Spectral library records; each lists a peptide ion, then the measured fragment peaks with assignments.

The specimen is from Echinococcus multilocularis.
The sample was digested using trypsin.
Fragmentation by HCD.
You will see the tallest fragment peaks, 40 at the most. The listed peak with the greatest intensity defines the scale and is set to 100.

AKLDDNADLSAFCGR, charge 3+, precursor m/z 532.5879
mz: 110.072 I: 21;
mz: 120.081 I: 80 assignment: Imm-F;
mz: 129.103 I: 87;
mz: 131.082 I: 19 assignment: internal SA-CO;
mz: 136.076 I: 23;
mz: 147.113 I: 12;
mz: 157.134 I: 16;
mz: 158.093 I: 20 assignment: y1-NH3;
mz: 159.076 I: 12 assignment: internal SA;
mz: 159.092 I: 13;
mz: 175.119 I: 29 assignment: y1;
mz: 183.113 I: 8 assignment: b2-NH3;
mz: 185.129 I: 10;
mz: 191.118 I: 11;
mz: 200.140 I: 20 assignment: b2;
mz: 201.124 I: 18 assignment: internal LS;
mz: 215.114 I: 8 assignment: y2-NH3;
mz: 232.140 I: 9 assignment: y2;
mz: 233.164 I: 10;
mz: 272.177 I: 17;
mz: 288.203 I: 15;
mz: 302.648 I: 18;
mz: 318.124 I: 11 assignment: y3-NH3;
mz: 335.149 I: 35 assignment: y3;
mz: 428.250 I: 9 assignment: b4;
mz: 482.218 I: 88 assignment: y4;
mz: 543.278 I: 9 assignment: b5;
mz: 553.256 I: 68 assignment: y5;
mz: 640.287 I: 100 assignment: y6;
mz: 644.257 I: 10;
mz: 657.322 I: 15 assignment: b6;
mz: 728.357 I: 9 assignment: b7;
mz: 750.394 I: 9;
mz: 751.397 I: 12;
mz: 753.372 I: 17 assignment: y7;
mz: 764.393 I: 9;
mz: 802.412 I: 13;
mz: 826.358 I: 9 assignment: b8-NH3;
mz: 843.384 I: 44 assignment: b8;
mz: 864.482 I: 13
How sure: 0.99

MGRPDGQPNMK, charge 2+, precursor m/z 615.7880
mz: 86.097 I: 10;
mz: 102.056 I: 6;
mz: 104.053 I: 20 assignment: Imm-M;
mz: 110.072 I: 100;
mz: 129.102 I: 41 assignment: y1-H2O;
mz: 130.086 I: 17 assignment: y1-NH3;
mz: 136.076 I: 8;
mz: 138.066 I: 7;
mz: 147.113 I: 24 assignment: y1;
mz: 175.119 I: 19;
mz: 187.144 I: 25;
mz: 205.064 I: 13;
mz: 212.103 I: 17;
mz: 216.406 I: 12;
mz: 216.433 I: 8;
mz: 223.154 I: 6;
mz: 228.113 I: 6;
mz: 273.134 I: 52;
mz: 278.152 I: 12 assignment: y2;
mz: 301.129 I: 44;
mz: 302.636 I: 8;
mz: 303.213 I: 18;
mz: 345.170 I: 9 assignment: b3;
mz: 354.156 I: 18;
mz: 372.167 I: 6;
mz: 397.256 I: 10;
mz: 489.250 I: 15 assignment: y4;
mz: 557.248 I: 16 assignment: b5;
mz: 607.275 I: 6 assignment: parent-NH3^2+;
mz: 697.376 I: 6;
mz: 714.331 I: 12 assignment: a7;
mz: 742.330 I: 46 assignment: b7;
mz: 771.436 I: 17;
mz: 858.466 I: 17;
mz: 889.401 I: 6;
mz: 925.462 I: 6;
mz: 929.505 I: 53;
mz: 953.421 I: 18 assignment: b9;
mz: 1056.466 I: 8;
mz: 1092.566 I: 30
How sure: 0.99

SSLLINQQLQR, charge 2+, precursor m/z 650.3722
mz: 101.071 I: 7 assignment: Imm-Q;
mz: 110.072 I: 17;
mz: 120.081 I: 15;
mz: 129.102 I: 24;
mz: 130.086 I: 8;
mz: 136.076 I: 39;
mz: 143.118 I: 8;
mz: 147.112 I: 10;
mz: 173.128 I: 9 assignment: internal SL-CO;
mz: 175.072 I: 12 assignment: b2;
mz: 175.119 I: 36 assignment: y1;
mz: 185.094 I: 7;
mz: 185.165 I: 10;
mz: 199.180 I: 19 assignment: internal LL-CO;
mz: 201.123 I: 13 assignment: internal SL;
mz: 207.113 I: 28;
mz: 216.165 I: 9;
mz: 227.175 I: 12 assignment: internal LL;
mz: 235.107 I: 14;
mz: 244.164 I: 7;
mz: 270.145 I: 88 assignment: b3-H2O;
mz: 272.172 I: 12;
mz: 286.151 I: 7 assignment: y2-NH3;
mz: 288.155 I: 55 assignment: b3;
mz: 303.177 I: 20 assignment: y2;
mz: 373.245 I: 8 assignment: a4;
mz: 383.227 I: 7 assignment: b4-H2O;
mz: 401.240 I: 23 assignment: b4;
mz: 416.261 I: 13 assignment: y3;
mz: 544.319 I: 14 assignment: y4;
mz: 545.315 I: 7;
mz: 672.378 I: 19 assignment: y5;
mz: 769.394 I: 11 assignment: y6-NH3;
mz: 786.421 I: 100 assignment: y6;
mz: 837.409 I: 13;
mz: 882.483 I: 8 assignment: y7-NH3;
mz: 899.506 I: 84 assignment: y7;
mz: 952.431 I: 15;
mz: 1012.592 I: 32 assignment: y8;
mz: 1065.529 I: 8
How sure: 0.99